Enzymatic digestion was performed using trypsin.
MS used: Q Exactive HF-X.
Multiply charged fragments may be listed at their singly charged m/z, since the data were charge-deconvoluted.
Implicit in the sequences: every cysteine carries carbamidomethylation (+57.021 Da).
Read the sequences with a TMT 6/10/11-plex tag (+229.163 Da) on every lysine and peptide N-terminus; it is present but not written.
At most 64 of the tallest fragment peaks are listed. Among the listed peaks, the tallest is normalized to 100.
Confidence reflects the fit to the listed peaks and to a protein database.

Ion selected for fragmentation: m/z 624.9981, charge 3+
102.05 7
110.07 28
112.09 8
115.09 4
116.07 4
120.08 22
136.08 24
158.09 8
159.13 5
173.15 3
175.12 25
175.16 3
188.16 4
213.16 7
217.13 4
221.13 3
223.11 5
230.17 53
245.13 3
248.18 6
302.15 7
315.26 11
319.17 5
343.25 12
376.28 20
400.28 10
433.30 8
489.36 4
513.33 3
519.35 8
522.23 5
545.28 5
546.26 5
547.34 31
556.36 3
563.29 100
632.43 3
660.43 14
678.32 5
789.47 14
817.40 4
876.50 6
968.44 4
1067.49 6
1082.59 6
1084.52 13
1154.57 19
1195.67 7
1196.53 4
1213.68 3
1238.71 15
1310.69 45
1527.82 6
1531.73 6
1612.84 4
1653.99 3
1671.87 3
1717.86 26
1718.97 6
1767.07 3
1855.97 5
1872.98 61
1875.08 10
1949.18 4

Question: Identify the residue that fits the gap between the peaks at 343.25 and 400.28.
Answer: Subtraction gives 57.03, which matches the residue mass of glycine (G) (57.02).

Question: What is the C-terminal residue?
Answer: Arginine, R.

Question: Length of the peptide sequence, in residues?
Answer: It contains 14 residues.

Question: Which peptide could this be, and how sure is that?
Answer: IGFIESYRDPFGSR
Est. probability: 0.99

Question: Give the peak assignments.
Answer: 563.29 y5; 1872.98 p; 230.17 whole tag; 1310.69 b9; 547.34 b3; 175.12 y1; 136.08 imm. Y; 120.08 imm. F; 660.43 b4; 789.47 b5; 1084.52 y9; 343.25 b1; 315.26 a1; 400.28 b2; 158.09 y1-NH3; 519.35 a3; 112.09 imm. R-NH3; 1195.67 b8; 102.05 imm. E; 302.15 y3-NH3; 1067.49 y9-NH3; 876.50 b6; 546.26 y5-NH3; 319.17 y3; 522.23 int SYRD; 545.28 y5-H2O; 678.32 y6; 1196.53 y10-NH3; 817.40 y7-NH3; 632.43 a4; 245.13 y2-NH3

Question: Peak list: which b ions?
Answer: b1, b2, b3, b4, b5, b6, b8 and b9.

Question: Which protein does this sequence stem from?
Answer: Dipeptidyl peptidase 3 (DPP3, Q9NY33), residues 312 to 325.

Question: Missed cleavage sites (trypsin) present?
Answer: n = 1; after R8.